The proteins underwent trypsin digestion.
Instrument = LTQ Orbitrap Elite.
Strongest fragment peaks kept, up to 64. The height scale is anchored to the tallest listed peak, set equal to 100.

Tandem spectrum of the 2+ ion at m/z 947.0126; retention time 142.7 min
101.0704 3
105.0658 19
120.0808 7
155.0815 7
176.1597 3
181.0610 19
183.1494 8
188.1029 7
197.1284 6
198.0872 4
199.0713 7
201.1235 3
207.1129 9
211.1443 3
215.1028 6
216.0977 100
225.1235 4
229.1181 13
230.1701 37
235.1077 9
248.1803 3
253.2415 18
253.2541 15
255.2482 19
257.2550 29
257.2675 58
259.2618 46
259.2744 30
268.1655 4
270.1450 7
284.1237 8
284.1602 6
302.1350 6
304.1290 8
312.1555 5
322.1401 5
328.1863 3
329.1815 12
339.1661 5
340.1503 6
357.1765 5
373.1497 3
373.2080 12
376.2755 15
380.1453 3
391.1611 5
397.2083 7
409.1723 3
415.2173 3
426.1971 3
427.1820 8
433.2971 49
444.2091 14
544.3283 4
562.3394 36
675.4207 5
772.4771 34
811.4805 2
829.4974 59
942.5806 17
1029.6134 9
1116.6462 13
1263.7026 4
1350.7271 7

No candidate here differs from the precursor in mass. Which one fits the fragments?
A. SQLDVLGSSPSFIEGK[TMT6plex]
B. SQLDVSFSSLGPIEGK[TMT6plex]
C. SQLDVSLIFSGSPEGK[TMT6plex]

Pick B, SQLDVSFSSLGPIEGK[TMT6plex]. Matching the b and y ions to the spectrum gives 8 for A, 13 for B and 8 for C.

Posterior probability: 0.99
Annotated peaks:
- y1+, 376.28
- y2+, 433.30
- y3+, 562.34
- y4+, 675.42
- y5+, 772.48
- y6+, 829.50
- y7+, 942.58
- y8+, 1029.61
- y9+, 1116.65
- y10+, 1263.70
- b2+, 216.10
- b3+, 329.18
- b4+, 444.21
- y3-H2O+, 544.33
- y6-H2O+, 811.48
- b2-H2O+, 198.09
- b2-NH3+, 199.07
- b3-NH3+, 312.16
- b4-H2O+, 426.20
- b4-NH3+, 427.18
- a2+, 188.10
- GP internal, 155.08
- PI-CO internal, 183.15
- SL internal, 201.12
- SF-CO internal, 207.11
- PI internal, 211.14
- DV internal, 215.10
- LD internal, 229.12
- SF internal, 235.11
- LGP internal, 268.17
- DVS-H2O internal, 284.12
- DVS internal, 302.14
- SFS-H2O internal, 304.13
- SFS internal, 322.14
- LDV internal, 328.19
- QLD internal, 357.18
- GPIE internal, 397.21
- SFSS internal, 409.17
- LDVS internal, 415.22
- immonium Q, 101.07
- immonium F, 120.08
- tag ion, 230.17